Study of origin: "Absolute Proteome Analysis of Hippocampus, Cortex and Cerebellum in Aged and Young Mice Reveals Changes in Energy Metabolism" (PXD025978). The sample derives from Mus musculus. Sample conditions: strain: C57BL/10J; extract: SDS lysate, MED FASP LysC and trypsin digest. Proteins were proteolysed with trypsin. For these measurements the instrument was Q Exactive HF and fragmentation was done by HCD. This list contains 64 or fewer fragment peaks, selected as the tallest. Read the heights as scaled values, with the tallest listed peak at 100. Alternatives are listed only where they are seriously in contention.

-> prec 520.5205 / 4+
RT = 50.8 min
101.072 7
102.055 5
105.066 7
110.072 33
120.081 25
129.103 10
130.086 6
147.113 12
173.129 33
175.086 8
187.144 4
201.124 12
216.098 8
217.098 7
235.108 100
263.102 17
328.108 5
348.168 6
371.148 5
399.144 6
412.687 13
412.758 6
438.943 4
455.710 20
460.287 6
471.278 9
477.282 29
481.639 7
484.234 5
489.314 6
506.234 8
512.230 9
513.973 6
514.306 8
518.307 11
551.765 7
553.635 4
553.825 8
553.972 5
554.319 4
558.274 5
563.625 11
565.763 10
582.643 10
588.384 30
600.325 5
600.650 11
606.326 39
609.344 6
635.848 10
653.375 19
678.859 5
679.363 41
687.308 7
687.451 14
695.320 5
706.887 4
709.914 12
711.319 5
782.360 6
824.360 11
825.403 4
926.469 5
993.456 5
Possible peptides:
#1 DFASCHLAQAPNHVVVSRK | 99%
Modifications: none
Mass error: +2.4 ppm
Bond coverage: 12 of 18
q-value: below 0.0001
Observed mass: 2078.053 Da
Stretches of unproven order: D1-F2, C5-H6, A8-Q9, P11-N12, V16-R18
Fragment assignments: 235.108 is a2, 606.326 is y17³⁺, 110.072 is immonium H, 588.384 is y5, 120.081 is immonium F, 653.375 is y12²⁺, 263.102 is b2, 687.451 is y6, 147.113 is y1, 709.914 is y13²⁺, 518.307 is y9²⁺, 129.103 is y1-H2O, 582.643 is y16³⁺, 553.825 is y10²⁺, 101.072 is immonium Q, 489.314 is y4, 412.758 is y7²⁺, 130.086 is y1-NH3, 609.344 is y11-NH3²⁺, 399.144 is int ASCH, 553.972 is y15³⁺ isotope, 328.108 is int SCH, 553.635 is y15³⁺